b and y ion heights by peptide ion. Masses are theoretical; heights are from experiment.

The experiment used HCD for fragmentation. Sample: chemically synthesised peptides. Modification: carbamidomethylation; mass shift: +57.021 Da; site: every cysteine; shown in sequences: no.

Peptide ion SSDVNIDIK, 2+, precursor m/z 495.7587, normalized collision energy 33
147.113	999	y1
175.071	152	b2
260.197	336	y2
290.098	154	b3
375.224	121	y3
488.308	66	y4
602.351	221	y5
701.419	131	y6
816.446	268	y7
903.478	43	y8

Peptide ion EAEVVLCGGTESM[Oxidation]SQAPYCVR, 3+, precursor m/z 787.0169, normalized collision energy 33
175.119	675	y1
201.087	255	b2
274.187	192	y2
330.130	999	b3
429.198	627	b4
528.266	447	b5

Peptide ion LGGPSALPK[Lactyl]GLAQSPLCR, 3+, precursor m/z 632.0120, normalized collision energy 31
171.113	152	b2
175.119	999	y1
228.134	445	b3
325.187	303	b4
412.219	74	b5
448.234	39	y3
475.769	83	b10(2+)
483.256	339	b6
596.340	273	b7
631.859	893	b13(2+)
675.375	161	b14(2+)
693.393	22	b8
760.377	16	y6
831.414	82	y7
860.459	19	b17(2+)
862.462	149	y16(2+)
890.972	7	y17(2+)
893.509	35	b9
950.531	154	b10
1001.520	22	y9
1063.615	60	b11
1134.652	15	b12

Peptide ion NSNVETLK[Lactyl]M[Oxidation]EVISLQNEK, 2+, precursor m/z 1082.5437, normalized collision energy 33
147.113	320	y1
202.082	999	b2
276.155	107	y2
316.125	664	b3
390.198	515	y3
415.194	382	b4
518.257	339	y4
631.341	371	y5
718.373	887	y6
758.368	112	b7
831.457	369	y7
930.525	176	y8
958.484	98	b8
1059.568	121	y9
1206.604	156	y10
1406.720	100	y11

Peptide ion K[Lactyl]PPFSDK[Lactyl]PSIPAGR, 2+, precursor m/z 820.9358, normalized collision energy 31
175.119	783	y1
232.140	109	y2
298.176	286	b2
303.178	77	y3
349.203	5	y7(2+)
395.229	110	b3
400.230	646	y4
513.314	17	y5
542.297	93	b4
600.346	39	y6
621.324	13	b10(2+)
672.351	209	y12(2+)
697.399	520	y7
705.369	11	b12(2+)
720.878	999	y13(2+)
744.356	188	b6
897.515	199	y8
1012.542	51	y9
1099.574	146	y10
1128.557	62	b9
1241.641	27	b10
1246.643	96	y11
1338.694	15	b11
1343.695	692	y12

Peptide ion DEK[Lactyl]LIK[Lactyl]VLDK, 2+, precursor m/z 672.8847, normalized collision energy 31
147.113	485	y1
245.077	351	b2
262.140	348	y2
375.224	325	y3
445.193	999	b3
474.292	481	y4
550.850	185	y8(2+)
558.277	284	b4
599.832	8	b9(2+)
671.361	60	b5
674.408	541	y5
787.492	778	y6
871.477	9	b6
900.576	717	y7
970.546	25	b7
1083.630	4	b8
1100.693	122	y8
1198.656	14	b9
1229.735	15	y9

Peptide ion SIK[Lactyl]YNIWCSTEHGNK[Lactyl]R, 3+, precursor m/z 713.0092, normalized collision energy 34
175.119	337	y1
201.123	296	b2
342.183	61	y5(2+)
375.235	73	y2
401.239	466	b3
489.278	90	y3
500.744	79	y8(2+)
546.299	496	y4
673.799	126	y10(2+)
683.358	562	y5
727.835	62	b11(2+)
812.401	256	y6
868.894	38	y13(2+)
881.896	37	b14(2+)
913.449	294	y7
1000.481	999	y8